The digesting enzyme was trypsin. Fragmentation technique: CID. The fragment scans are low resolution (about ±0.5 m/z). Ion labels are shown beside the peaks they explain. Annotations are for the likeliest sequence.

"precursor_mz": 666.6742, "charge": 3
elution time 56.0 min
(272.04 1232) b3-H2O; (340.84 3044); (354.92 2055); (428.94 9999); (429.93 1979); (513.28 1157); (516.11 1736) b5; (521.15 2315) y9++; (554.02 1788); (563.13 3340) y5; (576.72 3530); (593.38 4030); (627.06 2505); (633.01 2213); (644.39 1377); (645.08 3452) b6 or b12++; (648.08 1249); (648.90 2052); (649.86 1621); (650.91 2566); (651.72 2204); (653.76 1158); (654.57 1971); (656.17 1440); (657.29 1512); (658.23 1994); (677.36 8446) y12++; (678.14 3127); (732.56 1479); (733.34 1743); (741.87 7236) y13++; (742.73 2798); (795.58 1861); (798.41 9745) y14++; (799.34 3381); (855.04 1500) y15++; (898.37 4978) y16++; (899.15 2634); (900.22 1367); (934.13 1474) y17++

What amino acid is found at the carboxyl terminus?
Lysine (K)

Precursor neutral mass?
1997.001 Da, i.e. (m/z − 1.00728) × 3.

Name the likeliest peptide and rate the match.
1. MASILEPSKPSFFPAM(ox)TK [0.99]

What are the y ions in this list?
y5, y9, y12, y13, y14, y15, y16 and y17.

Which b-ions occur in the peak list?
b5.

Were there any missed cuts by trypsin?
Zero missed sites.